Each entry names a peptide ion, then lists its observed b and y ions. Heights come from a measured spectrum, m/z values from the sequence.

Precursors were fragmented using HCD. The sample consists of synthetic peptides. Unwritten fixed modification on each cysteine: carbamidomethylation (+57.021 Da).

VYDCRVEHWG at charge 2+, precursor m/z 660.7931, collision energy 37
• [262.119 0.220] = y2
• [263.139 0.080] = b2
• [399.178 0.170] = y3
• [472.214 0.120] = y7 2+
• [530.237 0.100] = b8 2+
• [611.259 0.080] = y9 2+
• [694.298 0.220] = b5
• [783.390 0.050] = y6
• [793.366 0.110] = b6
• [922.409 1.000] = b7
• [943.420 0.320] = y7
• [1058.447 0.380] = y8
• [1059.468 0.680] = b8
• [1221.511 0.180] = y9

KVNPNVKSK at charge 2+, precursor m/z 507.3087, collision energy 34
• [147.113 0.742] = y1
• [228.171 0.194] = b2
• [234.145 0.516] = y2
• [336.706 0.065] = y6 2+
• [342.214 0.194] = b3
• [362.240 0.194] = y3
• [434.256 0.065] = b8 2+
• [439.266 0.194] = b4
• [443.261 0.032] = y8 2+
• [461.308 0.129] = y4
• [553.309 0.097] = b5
• [575.351 0.097] = y5
• [652.378 0.194] = b6
• [672.404 0.806] = y6
• [780.473 0.226] = b7
• [786.447 1.000] = y7
• [867.505 0.097] = b8
• [885.515 0.581] = y8

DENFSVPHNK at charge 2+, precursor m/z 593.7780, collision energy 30
• [147.113 0.050] = y1
• [245.077 0.320] = b2
• [261.156 0.170] = y2
• [359.120 0.300] = b3
• [398.215 0.110] = y3
• [414.722 0.030] = y7 2+
• [471.743 0.060] = y8 2+
• [495.267 1.000] = y4
• [506.188 0.080] = b4
• [681.368 0.400] = y6
• [828.436 0.210] = y7
• [942.479 0.160] = y8

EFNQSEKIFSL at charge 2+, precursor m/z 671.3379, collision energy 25
• [132.102 0.220] = y1
• [219.134 1.000] = y2
• [277.118 0.100] = b2
• [366.202 0.250] = y3
• [391.161 0.060] = b3
• [432.198 0.020] = b7 2+
• [479.286 0.030] = y4
• [488.740 0.080] = b8 2+
• [519.220 0.080] = b4
• [533.282 0.110] = y9 2+
• [562.275 0.050] = b9 2+
• [605.791 0.130] = b10 2+
• [606.252 0.070] = b5
• [607.381 0.140] = y5
• [735.294 0.080] = b6
• [736.424 0.160] = y6
• [823.456 0.450] = y7
• [863.389 0.100] = b7
• [951.515 0.120] = y8
• [976.473 0.530] = b8
• [1065.557 0.270] = y9
• [1123.542 0.510] = b9
• [1210.574 0.100] = b10

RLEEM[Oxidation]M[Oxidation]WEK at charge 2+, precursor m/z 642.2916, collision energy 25
• [147.113 0.859] = y1
• [270.192 0.099] = b2
• [276.155 0.465] = y2
• [338.160 0.056] = b5 2+
• [399.235 0.282] = b3
• [411.678 0.253] = b6 2+
• [462.235 0.211] = y3
• [504.717 0.099] = b7 2+
• [528.278 0.310] = b4
• [569.239 0.127] = b8 2+
• [609.270 0.099] = y4
• [675.313 0.239] = b5
• [756.305 0.099] = y5
• [822.348 0.549] = b6
• [885.348 0.113] = y6
• [1008.428 0.563] = b7
• [1137.470 1.000] = b8

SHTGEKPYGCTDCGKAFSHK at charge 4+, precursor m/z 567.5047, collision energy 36
• [147.113 0.150] = y1
• [225.098 1.000] = b2
• [284.172 0.110] = y2
• [326.146 0.120] = b3
• [369.182 0.020] = b7 2+
• [371.204 0.110] = y3
• [383.167 0.030] = b4
• [387.716 0.020] = y7 2+
• [450.714 0.020] = b8 2+
• [467.732 0.080] = y8 2+
• [512.210 0.090] = b5
• [518.272 0.110] = y4
• [525.245 0.020] = y9 2+
• [543.238 0.060] = y14 3+
• [559.240 0.030] = b10 2+
• [575.769 0.040] = y10 2+
• [589.309 0.200] = y5
• [640.305 0.070] = b6
• [655.784 0.040] = y11 2+
• [667.278 0.030] = b12 2+
• [681.640 0.040] = y18 3+
• [684.295 0.130] = y12 2+
• [717.404 0.020] = y6
• [765.827 0.090] = y13 2+
• [774.426 0.050] = y7
• [814.353 0.180] = y14 2+
• [875.370 0.020] = b16 2+
• [934.456 0.060] = y8
• [948.904 0.020] = b17 2+
• [1049.483 0.050] = y9
• [1150.531 0.040] = y10
• [1367.583 0.040] = y12

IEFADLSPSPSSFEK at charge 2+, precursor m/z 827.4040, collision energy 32
• [147.113 0.060] = y1
• [243.134 0.720] = b2
• [390.202 0.190] = b3
• [423.224 0.040] = y3
• [510.256 0.090] = y4
• [576.266 0.100] = b5
• [694.341 0.390] = y6
• [781.373 0.070] = y7
• [878.425 1.000] = y8
• [965.457 0.570] = y9
• [1078.542 0.170] = y10
• [1193.568 0.230] = y11
• [1264.606 0.170] = y12
• [1411.674 0.130] = y13

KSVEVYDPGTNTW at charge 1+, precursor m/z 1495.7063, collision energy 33
• [205.097 0.010] = y1
• [216.134 0.030] = b2
• [306.145 0.040] = y2
• [315.203 0.060] = b3
• [420.188 0.020] = y3
• [444.245 0.090] = b4
• [521.235 0.010] = y4
• [543.314 0.210] = b5
• [578.257 0.010] = y5
• [675.310 1.000] = y6
• [706.377 0.210] = b6
• [790.337 0.080] = y7
• [821.404 0.800] = b7
• [918.457 0.020] = b8
• [953.400 0.030] = y8
• [975.478 0.030] = b9
• [1076.526 0.030] = b10
• [1190.569 0.020] = b11
• [1291.616 0.020] = b12

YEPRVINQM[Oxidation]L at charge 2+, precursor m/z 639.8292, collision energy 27
• [132.102 0.030] = y1
• [279.137 0.390] = y2
• [293.113 0.540] = b2
• [407.196 0.060] = y3
• [436.735 0.030] = b7 2+
• [445.250 0.120] = y7 2+
• [493.776 0.260] = y8 2+
• [500.764 0.300] = b8 2+
• [521.239 0.140] = y4
• [546.267 0.090] = b4
• [574.282 0.240] = b9 2+
• [645.336 0.100] = b5
• [733.391 0.020] = y6
• [758.420 0.440] = b6
• [872.462 0.400] = b7
• [889.492 0.040] = y7
• [986.545 1.000] = y8
• [1000.521 0.570] = b8
• [1115.588 0.020] = y9
• [1147.556 0.070] = b9

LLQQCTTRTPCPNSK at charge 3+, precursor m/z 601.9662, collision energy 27
• [147.113 0.014] = y1
• [227.175 0.186] = b2
• [355.234 0.057] = b3
• [445.241 0.043] = y4
• [530.764 0.057] = y9 2+
• [581.288 0.114] = y10 2+
• [661.303 0.243] = y11 2+
• [702.324 0.071] = y6
• [725.332 0.428] = y12 2+
• [789.362 1.000] = y13 2+
• [845.904 0.214] = y14 2+